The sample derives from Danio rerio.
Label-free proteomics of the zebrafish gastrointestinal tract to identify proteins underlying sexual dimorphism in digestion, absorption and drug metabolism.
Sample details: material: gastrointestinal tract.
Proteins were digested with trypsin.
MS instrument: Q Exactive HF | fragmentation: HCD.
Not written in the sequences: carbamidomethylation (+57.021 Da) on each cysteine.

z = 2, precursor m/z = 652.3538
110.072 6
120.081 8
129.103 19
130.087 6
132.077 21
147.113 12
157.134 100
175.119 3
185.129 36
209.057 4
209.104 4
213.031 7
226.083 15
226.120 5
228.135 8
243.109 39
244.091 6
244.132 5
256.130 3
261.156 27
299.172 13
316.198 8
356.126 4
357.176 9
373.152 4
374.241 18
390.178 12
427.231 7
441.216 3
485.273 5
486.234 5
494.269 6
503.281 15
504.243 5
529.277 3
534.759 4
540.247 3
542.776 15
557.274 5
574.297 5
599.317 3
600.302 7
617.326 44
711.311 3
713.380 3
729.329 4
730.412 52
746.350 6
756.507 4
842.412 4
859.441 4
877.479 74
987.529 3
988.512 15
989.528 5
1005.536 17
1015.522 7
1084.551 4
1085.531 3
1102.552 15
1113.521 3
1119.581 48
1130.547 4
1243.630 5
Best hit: AINQFLNELNK
Match probability: 0.99
Modifications: none
Elemental formula: C58H94N16O18
Theoretical neutral mass: 1302.6932 Da
Mass error: -0.1 ppm
Explained intensity: 81%
Backbone bonds with an ion: 9 of 10
Protein's organism: Danio rerio
Fragment annotation:
y1: 147.113
y2: 261.156
y3: 374.241
y4: 503.281
y5: 617.326
y6: 730.412
y7: 877.479
y8: 1005.536
y9: 1119.581
b2: 185.129
b3: 299.172
b4: 427.231
b5: 574.297
y1-H2O: 129.103
y1-NH3: 130.087
y2-NH3: 244.132
y4-H2O: 485.273
y5-H2O: 599.317
y5-NH3: 600.302
y6-NH3: 713.380
y8-H2O: 987.529
y8-NH3: 988.512
y8-H2O++: 494.269
y9-NH3: 1102.552
b5-NH3: 557.274
a2: 157.134
int. NE-H2O: 226.083
int. IN: 228.135
int. NQ: 243.109
int. NE: 244.091
int. LNE: 357.176
int. NQF: 390.178
int. FLNE: 504.243
immonium F: 120.081